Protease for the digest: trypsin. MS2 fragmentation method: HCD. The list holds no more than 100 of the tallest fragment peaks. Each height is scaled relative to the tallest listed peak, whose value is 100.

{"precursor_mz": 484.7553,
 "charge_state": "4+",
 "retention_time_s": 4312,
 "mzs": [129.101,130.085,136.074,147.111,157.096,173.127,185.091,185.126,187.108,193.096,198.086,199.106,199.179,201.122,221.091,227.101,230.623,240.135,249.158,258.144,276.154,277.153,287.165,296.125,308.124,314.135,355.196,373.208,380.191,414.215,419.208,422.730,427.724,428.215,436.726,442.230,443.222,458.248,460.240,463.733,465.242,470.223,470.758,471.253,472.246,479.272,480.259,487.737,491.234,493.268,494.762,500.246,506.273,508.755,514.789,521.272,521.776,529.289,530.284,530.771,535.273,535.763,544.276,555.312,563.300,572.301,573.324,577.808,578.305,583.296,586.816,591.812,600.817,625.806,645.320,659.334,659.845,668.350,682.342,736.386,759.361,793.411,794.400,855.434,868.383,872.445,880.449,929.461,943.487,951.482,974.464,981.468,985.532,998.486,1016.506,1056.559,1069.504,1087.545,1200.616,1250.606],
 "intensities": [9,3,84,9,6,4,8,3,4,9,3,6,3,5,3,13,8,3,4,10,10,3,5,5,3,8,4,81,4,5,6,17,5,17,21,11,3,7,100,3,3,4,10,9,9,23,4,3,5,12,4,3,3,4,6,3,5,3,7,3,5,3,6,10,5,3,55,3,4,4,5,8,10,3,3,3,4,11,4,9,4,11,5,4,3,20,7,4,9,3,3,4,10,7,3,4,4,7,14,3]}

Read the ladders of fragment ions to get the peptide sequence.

At charge 4+, a precursor m/z of 484.7553 gives a neutral mass of 1934.992 Da.

y fragments, read from the C-terminus, starting with one water and one proton (19.018):
y1 147.111: +128.093 = K
y2 276.154: +129.043 = E
y3 373.208: +97.054 = P
y4 460.240: +87.032 = S
y5 573.324: +113.084 = L/I
y6 736.386: +163.062 = Y
y7 793.411: +57.025 = G
y8 880.449: +87.038 = S
y9 951.482: +71.033 = A
Remainder from the last y ion to MH+: 984.52 = an open gap

b-ion ladder, read starting at the N-terminus, from a single proton (1.007):
b? 530.284: +529.277 = an open gap
b? 645.320: +115.036 = D
b? 759.361: +114.041 = N
b? 872.445: +113.084 = L/I
b? 985.532: +113.087 = L/I
b? 1056.559: +71.027 = A
b? 1200.616: +144.057 = possibly G + S (order not shown)

Sequence with mass gaps: (529.277 Da)DNLLASGYLSPEK. Each L may be isoleucine.

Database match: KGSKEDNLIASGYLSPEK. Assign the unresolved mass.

KGSKE weighs 529.286, for the gap of 529.277.
The whole peptide comes to 1934.995 Da, against 1934.992 measured.

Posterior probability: 99%
Annotation: y(4)+ 460.24; immonium Y 136.07; y(3)+ 373.21; y(5)+ 573.32; b(8)++ 436.73; b(8)+ 872.45; b(8)-NH3++ 428.22; b(12)+ 1200.62; int(PE) 227.10; b(9)++ 493.27; y(7)+ 793.41; y(4)-H2O+ 442.23; y(5)-H2O+ 555.31; y(2)-H2O+ 258.14; b(12)++ 600.82; y(2)+ 276.15; b(9)+ 985.53; y(1)+ 147.11; y(1)-H2O+ 129.10; int(GY-CO) 193.10; y(6)+ 736.39; b(12)-H2O++ 591.81; int(SPE) 314.14; int(SP) 185.09; y(4)++ 230.62; b(5)+ 530.28; y(8)+ 880.45; int(SP-CO) 157.10; int(PE-CO) 199.11; int(SPE-H2O) 296.13; int(LS) 201.12; b(11)-H2O++ 563.30; y(5)++ 287.17; b(8)-H2O++ 427.72; int(LS-CO) 173.13; b(13)++ 682.34; y(3)++ 187.11; y(3)-H2O+ 355.20; prec-H2O++++ 480.26; b(7)++ 380.19; b(7)+ 759.36; int(YL-CO) 249.16; b(10)+ 1056.56; y(9)+ 951.48; int(YL) 277.15; int(SGY) 308.12; int(GY) 221.09; int(IA) 185.13; y(1)-NH3+ 130.09; b(11)++ 572.30; b(6)+ 645.32